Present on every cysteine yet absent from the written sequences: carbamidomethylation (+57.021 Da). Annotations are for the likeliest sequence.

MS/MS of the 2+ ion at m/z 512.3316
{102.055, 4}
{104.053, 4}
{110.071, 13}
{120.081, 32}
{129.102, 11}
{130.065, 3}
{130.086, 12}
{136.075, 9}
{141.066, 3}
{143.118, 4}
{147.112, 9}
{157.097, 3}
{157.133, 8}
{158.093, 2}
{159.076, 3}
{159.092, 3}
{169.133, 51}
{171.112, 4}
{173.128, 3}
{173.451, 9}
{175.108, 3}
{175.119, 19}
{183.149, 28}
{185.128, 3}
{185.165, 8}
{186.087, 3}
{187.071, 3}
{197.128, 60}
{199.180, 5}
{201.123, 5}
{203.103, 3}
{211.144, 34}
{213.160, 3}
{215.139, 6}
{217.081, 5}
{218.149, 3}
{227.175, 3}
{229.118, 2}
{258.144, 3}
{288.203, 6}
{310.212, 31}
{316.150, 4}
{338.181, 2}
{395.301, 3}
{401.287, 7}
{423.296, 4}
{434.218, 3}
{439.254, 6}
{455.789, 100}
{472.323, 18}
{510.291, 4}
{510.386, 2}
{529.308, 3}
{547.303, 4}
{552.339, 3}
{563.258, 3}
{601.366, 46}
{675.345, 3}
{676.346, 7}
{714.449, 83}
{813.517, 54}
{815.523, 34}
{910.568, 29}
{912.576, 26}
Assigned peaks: 102.06 (immonium E) | 157.13 (int(AL-CO)) | 158.09 (y1-NH3) | 169.13 (int(PV-CO)) | 175.12 (y1) | 183.15 (a2) | 185.13 (int(AL)) | 185.17 (int(VI-CO)) | 197.13 (int(PV)) | 199.18 (int(LL-CO)) | 211.14 (b2) | 213.16 (int(VI)) | 227.18 (int(LL)) | 288.20 (y2) | 310.21 (b3) | 395.30 (a4) | 401.29 (y3) | 423.30 (b4) | 439.25 (int(PVIE)) | 455.79 (y8^2) | 472.32 (y4) | 510.29 (int(PVIEA)) | 552.34 (b5) | 601.37 (y5) | 714.45 (y6) | 813.52 (y7) | 910.57 (y8)
Suggested sequence: IPVIEALLR
Certainty: very strong, 99%
Other possibilities: -
Mods: none | Calculated monoisotopic mass: 1022.6488 Da | Precursor error: -0.2 ppm | Explained intensity: 71% | Cleavages seen: 8 of 8 | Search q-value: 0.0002 | Protein: Shikimate transporter (shiA, P76350) | Protein's organism: Escherichia coli | Residues the ladder does not order: none

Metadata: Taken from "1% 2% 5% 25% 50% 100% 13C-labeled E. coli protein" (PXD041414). Origin (species): Escherichia coli. Sample conditions: material: cells; medium: M9 minimal medium with glucose; extract: TCA-acetone protein extract, FASP tryptic digest; treatment: 13C-glucose labelling; dose: 5% 13C atom abundance. Peptides were generated by digestion with trypsin. Recorded with HCD fragmentation (instrument: Orbitrap Fusion).